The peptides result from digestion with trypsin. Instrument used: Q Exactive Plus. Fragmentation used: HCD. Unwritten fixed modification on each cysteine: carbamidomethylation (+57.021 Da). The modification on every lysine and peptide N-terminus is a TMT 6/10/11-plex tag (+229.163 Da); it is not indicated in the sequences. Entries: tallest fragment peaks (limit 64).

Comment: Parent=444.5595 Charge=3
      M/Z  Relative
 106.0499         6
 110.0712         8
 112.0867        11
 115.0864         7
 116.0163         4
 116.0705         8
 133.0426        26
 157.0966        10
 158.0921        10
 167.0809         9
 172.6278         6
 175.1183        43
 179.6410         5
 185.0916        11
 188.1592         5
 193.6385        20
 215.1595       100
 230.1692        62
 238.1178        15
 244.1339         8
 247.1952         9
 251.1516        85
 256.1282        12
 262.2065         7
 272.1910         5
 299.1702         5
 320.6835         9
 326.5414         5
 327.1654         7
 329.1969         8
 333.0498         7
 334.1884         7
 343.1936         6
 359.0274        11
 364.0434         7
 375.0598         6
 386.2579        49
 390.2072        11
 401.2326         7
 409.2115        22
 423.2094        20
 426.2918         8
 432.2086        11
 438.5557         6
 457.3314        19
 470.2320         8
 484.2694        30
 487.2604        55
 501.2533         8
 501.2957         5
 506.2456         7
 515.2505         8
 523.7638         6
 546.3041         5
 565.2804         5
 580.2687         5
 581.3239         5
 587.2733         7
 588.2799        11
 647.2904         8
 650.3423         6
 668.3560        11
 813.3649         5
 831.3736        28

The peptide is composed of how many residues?
Residue count: 9.

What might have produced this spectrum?
RDPSCPSQR (99%)

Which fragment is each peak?
imm R-NH3	112.0867
imm C(cam)	133.0426
internal-PS-CO	157.0966
y1-NH3	158.0921
internal-PS-H2O	167.0809
y1	175.1183
internal-PS	185.0916
b1++	193.6385
whole tag	230.1692
y4++	244.1339
b2++	251.1516
b4-H2O++	334.1884
b4++	343.1936
y3	390.2072
b5++	423.2094
parent-H2O+++	438.5557
y4-NH3	470.2320
b2-NH3	484.2694
y4	487.2604
b2	501.2957
b7-H2O++	506.2456
b7++	515.2505
b3-NH3	581.3239
y5	647.2904
b4-NH3	668.3560
y7-H2O	813.3649
y7	831.3736

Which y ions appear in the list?
y1, y3, y4, y5 and y7.

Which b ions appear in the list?
b1, b2, b4, b5 and b7.

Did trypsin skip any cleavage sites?
Number missed: 1, directly after R1.